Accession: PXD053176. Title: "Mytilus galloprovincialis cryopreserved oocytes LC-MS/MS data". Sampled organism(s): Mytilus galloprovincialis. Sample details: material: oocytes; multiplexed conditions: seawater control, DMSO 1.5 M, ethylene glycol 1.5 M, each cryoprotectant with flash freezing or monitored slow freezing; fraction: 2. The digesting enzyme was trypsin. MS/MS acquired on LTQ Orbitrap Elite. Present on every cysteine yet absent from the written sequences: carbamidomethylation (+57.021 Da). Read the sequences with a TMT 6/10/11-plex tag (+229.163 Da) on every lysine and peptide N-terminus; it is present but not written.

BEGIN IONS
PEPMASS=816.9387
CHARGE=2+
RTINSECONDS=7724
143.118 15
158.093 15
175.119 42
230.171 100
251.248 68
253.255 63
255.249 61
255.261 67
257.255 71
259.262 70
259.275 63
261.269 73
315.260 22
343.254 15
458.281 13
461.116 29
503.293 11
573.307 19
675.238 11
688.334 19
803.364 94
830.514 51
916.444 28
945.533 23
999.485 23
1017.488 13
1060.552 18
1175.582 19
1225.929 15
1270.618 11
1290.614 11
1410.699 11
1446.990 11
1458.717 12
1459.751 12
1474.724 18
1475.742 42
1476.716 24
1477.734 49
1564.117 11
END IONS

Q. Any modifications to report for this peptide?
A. No, nothing to report.

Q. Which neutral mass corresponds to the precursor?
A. That works out to 1631.863 Da: (m/z − 1.00728) × 2.

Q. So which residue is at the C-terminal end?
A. Arginine, R.

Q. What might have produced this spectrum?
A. IDDDDITLGTGIR (confidence 99%)

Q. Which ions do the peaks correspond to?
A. 158.09 [y1-NH3], 175.12 [y1], 230.17 [whole tag], 315.26 [a1], 343.25 [b1], 458.28 [b2], 461.12 [int. DDDD], 503.29 [y5], 573.31 [b3], 688.33 [b4], 803.36 [b5], 830.51 [y8], 916.44 [b6], 945.53 [y9], 999.49 [b7-H2O], 1017.49 [b7], 1060.55 [y10], 1175.58 [y11], 1290.61 [y12]